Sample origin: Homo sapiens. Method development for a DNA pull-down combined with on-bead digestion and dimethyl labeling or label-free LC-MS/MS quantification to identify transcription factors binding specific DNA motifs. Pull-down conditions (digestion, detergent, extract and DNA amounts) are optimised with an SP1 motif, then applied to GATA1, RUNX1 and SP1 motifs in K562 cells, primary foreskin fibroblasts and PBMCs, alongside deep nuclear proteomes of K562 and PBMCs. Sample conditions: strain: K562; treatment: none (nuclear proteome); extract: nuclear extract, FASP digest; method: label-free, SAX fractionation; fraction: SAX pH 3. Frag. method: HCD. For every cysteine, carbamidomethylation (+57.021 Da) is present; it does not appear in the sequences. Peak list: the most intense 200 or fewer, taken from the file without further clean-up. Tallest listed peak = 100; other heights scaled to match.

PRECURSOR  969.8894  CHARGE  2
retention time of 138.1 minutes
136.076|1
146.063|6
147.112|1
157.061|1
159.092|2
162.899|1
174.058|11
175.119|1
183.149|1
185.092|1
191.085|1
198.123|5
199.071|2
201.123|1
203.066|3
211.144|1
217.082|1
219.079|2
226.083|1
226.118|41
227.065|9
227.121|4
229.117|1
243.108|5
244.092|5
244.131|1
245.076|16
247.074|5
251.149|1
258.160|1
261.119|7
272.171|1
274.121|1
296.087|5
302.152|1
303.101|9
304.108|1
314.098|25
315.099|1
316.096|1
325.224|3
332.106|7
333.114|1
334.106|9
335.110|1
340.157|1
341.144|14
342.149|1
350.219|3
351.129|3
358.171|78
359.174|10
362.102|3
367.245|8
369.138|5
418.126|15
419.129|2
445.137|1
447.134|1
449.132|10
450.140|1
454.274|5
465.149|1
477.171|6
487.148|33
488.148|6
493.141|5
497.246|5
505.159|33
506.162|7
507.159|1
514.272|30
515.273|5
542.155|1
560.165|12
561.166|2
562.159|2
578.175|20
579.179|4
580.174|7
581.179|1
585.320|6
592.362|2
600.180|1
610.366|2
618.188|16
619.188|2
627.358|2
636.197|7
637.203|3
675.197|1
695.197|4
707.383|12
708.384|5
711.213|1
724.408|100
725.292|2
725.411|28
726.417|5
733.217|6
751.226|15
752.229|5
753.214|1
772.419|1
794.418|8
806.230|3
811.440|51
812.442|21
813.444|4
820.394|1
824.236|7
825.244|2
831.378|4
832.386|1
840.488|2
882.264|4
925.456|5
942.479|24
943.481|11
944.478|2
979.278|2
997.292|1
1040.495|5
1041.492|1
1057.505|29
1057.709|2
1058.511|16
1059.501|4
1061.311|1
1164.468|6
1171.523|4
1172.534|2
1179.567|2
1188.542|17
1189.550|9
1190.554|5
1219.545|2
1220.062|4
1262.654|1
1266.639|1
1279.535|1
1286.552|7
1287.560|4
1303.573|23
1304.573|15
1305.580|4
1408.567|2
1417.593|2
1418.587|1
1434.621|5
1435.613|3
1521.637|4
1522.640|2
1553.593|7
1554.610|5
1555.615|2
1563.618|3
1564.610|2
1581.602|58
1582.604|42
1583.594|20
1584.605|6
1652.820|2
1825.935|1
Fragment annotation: {"261.12": "y2", "358.17": "y3", "514.27": "y4", "627.36": "y5", "724.41": "y6", "811.44": "y7", "942.48": "y8", "1057.51": "y9", "1188.54": "y10", "1303.57": "y11", "1434.62": "y12", "1521.64": "y13", "174.06": "b1", "303.10": "b2", "418.13": "b3", "505.16": "b4", "636.20": "b5", "751.23": "b6", "882.26": "b7", "997.29": "b8", "1581.60": "b13", "243.11": "y2-18", "244.09": "y2-17", "341.14": "y3-17", "497.25": "y4-17", "707.38": "y6-17", "794.42": "y7-17", "925.46": "y8-17", "1171.52": "y10-17", "1286.55": "y11-17", "1417.59": "y12-17", "487.15": "b4-18", "618.19": "b5-18", "733.22": "b6-18", "979.28": "b8-18", "146.06": "a1", "183.15": "int PL-28", "185.09": "int SP", "191.09": "int SM-28", "198.12": "int PQ-28", "203.07": "int DS", "211.14": "int PL", "217.08": "int ED-28", "219.08": "int SM", "226.12": "int PQ", "227.07": "int ED-18", "245.08": "int ED", "247.07": "int MD", "314.10": "int EDS-18", "316.10": "int DSM-18", "332.11": "int EDS", "334.11": "int DSM", "362.10": "int DMD", "367.25": "int PLR", "449.13": "int DSMD", "454.27": "int SPLR", "465.15": "int SMDM", "493.14": "int MDMD", "227.12": "int PQ+i", "315.10": "int EDS-18+i", "335.11": "int DSM+i", "342.15": "y3-17+i", "359.17": "y3+i", "419.13": "b3+i", "488.15": "b4-18+i", "506.16": "b4+i", "515.27": "y4+i", "619.19": "b5-18+i", "637.20": "b5+i", "708.38": "y6-17+i", "725.41": "y6+i", "726.42": "y6+2i", "752.23": "b6+i", "812.44": "y7+i", "813.44": "y7+2i", "943.48": "y8+i", "944.48": "y8+2i", "1058.51": "y9+i", "1172.53": "y10-17+i", "1189.55": "y10+i", "1190.55": "y10+2i", "1287.56": "y11-17+i", "1304.57": "y11+i", "1305.58": "y11+2i", "1418.59": "y12-17+i", "1435.61": "y12+i", "1522.64": "y13+i", "1582.60": "b13+i"}
Sequence: [Acetyl]-MEDSMDMDMSPLRPQN 99%
Mods: acetylation on the N-terminus
Molecular formula: C76H123N21O30S4
Calculated monoisotopic mass: 1937.7628 Da
Precursor error: +0.8 ppm
Bond coverage: 14 of 15
Organism: Homo sapiens
Residues whose order the peaks leave open: Q15-N16